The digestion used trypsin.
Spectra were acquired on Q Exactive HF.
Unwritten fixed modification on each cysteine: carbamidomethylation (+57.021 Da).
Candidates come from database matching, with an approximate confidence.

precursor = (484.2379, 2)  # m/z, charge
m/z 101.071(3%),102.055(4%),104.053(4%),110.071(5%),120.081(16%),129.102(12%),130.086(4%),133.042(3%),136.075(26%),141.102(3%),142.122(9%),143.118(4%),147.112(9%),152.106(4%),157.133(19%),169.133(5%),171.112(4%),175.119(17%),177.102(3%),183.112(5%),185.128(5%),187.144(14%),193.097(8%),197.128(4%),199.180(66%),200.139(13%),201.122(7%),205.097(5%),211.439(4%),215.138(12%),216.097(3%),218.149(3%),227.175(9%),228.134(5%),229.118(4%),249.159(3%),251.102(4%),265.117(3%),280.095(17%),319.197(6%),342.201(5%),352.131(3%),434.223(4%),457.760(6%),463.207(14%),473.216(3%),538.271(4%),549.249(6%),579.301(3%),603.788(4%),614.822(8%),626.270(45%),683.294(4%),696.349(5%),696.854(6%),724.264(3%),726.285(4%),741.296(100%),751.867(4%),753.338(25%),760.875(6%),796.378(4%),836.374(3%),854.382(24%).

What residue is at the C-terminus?
It is arginine (R).

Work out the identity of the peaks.
741.296 is y(6)+, 199.180 is a(2)+, 626.270 is y(5)+, 136.075 is imm. Y, 854.382 is y(7)+, 175.119 is y(1)+, 463.207 is y(4)+, 227.175 is b(2)+, 201.122 is internal-ID-CO, 342.201 is b(3)+, 229.118 is internal-ID, 133.042 is imm. C(cam), 836.374 is y(7)-H2O+, 724.264 is y(6)-NH3+

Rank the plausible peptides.
1) LIDYGCAR (0.99)

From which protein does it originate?
Death-associated protein kinase 3-like (LOC116288077, A0A6P8H5A6, Actinia tenebrosa), residues 160 to 167.

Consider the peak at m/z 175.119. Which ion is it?
m/z 175.119, ion y(1)+, the last residue (R), charge 1+.